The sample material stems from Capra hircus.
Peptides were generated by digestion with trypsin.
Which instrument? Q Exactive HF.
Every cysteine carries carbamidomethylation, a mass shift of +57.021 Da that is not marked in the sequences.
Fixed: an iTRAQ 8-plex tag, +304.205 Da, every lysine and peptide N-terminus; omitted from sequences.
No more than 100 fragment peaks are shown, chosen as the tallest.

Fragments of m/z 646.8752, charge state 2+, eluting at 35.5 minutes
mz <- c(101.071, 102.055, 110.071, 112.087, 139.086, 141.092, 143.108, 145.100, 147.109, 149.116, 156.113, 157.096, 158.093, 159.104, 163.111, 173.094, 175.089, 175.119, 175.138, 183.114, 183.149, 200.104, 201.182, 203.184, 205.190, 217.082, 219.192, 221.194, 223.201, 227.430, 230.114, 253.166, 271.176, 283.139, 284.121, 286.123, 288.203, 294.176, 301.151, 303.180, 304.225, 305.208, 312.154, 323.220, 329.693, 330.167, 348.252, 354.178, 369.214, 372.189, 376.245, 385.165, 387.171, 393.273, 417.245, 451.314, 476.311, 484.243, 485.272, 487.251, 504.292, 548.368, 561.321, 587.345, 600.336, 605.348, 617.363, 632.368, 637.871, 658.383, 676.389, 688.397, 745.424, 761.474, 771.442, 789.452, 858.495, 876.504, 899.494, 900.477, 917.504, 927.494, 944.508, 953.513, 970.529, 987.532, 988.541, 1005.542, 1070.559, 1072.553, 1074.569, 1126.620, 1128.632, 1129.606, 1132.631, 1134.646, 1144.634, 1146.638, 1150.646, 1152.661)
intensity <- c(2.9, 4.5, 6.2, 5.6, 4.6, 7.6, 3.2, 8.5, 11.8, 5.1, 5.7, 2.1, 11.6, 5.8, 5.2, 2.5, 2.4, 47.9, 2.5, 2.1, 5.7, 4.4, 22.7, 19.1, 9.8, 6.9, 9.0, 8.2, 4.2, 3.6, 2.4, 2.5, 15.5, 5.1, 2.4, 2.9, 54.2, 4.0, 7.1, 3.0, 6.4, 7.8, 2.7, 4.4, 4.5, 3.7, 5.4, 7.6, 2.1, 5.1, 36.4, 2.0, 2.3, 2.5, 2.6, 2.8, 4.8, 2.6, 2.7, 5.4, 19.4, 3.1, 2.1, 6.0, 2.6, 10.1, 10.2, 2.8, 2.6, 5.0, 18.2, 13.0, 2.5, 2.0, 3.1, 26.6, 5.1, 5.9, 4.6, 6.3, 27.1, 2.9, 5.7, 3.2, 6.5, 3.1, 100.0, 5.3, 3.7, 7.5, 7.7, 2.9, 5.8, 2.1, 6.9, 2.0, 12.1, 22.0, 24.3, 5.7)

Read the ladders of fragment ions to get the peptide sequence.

The precursor sits at m/z 646.8752 with charge 2+, so the neutral mass is 1291.736 Da.

In the y series, reading runs from the C-terminus and begins at water plus a proton (19.018):
y1 175.119: +156.101 = R
y2 288.203: +113.084 = L/I
y3 417.245: +129.042 = E
y5 617.363: +200.118 = a gap that could be L/I + S, or T + V
y6 688.397: +71.034 = A
y7 789.452: +101.055 = T
y8 917.504: +128.052 = Q
From the last y ion to the intact peptide (MH+): 375.24 = A with the terminal +304.21

b series, read from the N-terminus, beginning at a proton (1.007):
b1 376.245: +375.238 = A with the terminal +304.21
b3 605.348: +229.103 = a gap that could be Q + T
b4 676.389: +71.041 = A
b6 876.504: +200.115 = a gap that could be L/I + S, or T + V
b7 1005.542: +129.038 = E
End of the b ladder to MH+ - H2O: 269.19 = a gap that could be L/I + R

Result: AQTA[200.115 Da]ELR, incomplete where a mass is shown. Leu and Ile weigh the same, so both are written L.

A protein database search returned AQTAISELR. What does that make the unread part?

IS accounts for the 200.115 gap (calc. 200.116).
Peptide mass: 1291.740 Da (calculated).

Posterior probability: 0.99
Peak identities:
- y1, 175.119
- y2, 288.203
- y3, 417.245
- y5, 617.363
- y6, 688.397
- y7, 789.452
- y8, 917.504
- b1, 376.245
- b3, 605.348
- b4, 676.389
- b6, 876.504
- b7, 1005.542
- y1-NH3, 158.093
- y2-NH3, 271.176
- y4-NH3, 487.251
- y5-NH3, 600.336
- y7-H2O, 771.442
- y8-H2O, 899.494
- y8-NH3, 900.477
- b3-H2O, 587.345
- b4-H2O, 658.383
- b6-H2O, 858.495
- b7-H2O, 987.532
- b7-NH3, 988.541
- a1, 348.252
- a2, 476.311
- precursor-H2O^2+, 637.871
- int SE, 217.082
- int QT, 230.114
- int QTA-H2O, 283.139
- int QTA, 301.151
- int ISE-H2O, 312.154
- int ISE, 330.167
- immonium Q, 101.071
- immonium E, 102.055
- immonium R-NH3, 112.087